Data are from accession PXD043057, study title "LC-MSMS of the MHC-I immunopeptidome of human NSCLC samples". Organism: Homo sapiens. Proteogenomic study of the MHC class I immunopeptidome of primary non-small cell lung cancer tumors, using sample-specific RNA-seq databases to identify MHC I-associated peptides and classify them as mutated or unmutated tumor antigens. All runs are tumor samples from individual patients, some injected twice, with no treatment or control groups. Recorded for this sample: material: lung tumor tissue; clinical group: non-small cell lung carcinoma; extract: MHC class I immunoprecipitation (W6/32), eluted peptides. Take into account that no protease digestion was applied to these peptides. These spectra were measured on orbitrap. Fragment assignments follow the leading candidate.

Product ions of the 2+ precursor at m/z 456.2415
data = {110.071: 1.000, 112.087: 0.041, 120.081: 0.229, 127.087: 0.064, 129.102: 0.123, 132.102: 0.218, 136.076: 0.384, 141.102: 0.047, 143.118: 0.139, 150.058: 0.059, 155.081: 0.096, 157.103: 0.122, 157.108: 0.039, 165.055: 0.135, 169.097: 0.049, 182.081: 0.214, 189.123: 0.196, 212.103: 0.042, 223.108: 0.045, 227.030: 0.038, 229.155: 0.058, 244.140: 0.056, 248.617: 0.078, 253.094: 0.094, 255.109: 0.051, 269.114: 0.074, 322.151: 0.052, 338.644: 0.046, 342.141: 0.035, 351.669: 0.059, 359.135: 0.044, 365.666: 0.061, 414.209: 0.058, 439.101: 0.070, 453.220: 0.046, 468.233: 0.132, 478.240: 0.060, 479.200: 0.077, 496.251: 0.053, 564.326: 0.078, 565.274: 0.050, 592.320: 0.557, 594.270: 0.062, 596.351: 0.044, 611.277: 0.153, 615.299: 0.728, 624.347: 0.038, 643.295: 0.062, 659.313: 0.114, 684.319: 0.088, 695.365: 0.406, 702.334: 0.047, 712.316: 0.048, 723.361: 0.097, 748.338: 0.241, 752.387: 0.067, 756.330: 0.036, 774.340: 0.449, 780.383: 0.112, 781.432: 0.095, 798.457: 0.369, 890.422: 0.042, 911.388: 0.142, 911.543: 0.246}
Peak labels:
132.102  y1+ +L
189.123  y2+ +G
244.140  b2+ +RS
592.320  b6+
723.361  b7+ +M
780.383  b8+ +G
564.326  a6+
695.365  a7+
752.387  a8+
112.087  imm. R-NH3
Rank 1: RSPPPGMGL
Reliability: good
Mass error: -1.1 ppm
Matched intensity: 21%
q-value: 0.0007
Source protein: Splicing factor, proline- and glutamine-rich (SFPQ, P23246)
Residues: 32-40
Protein's organism: Homo sapiens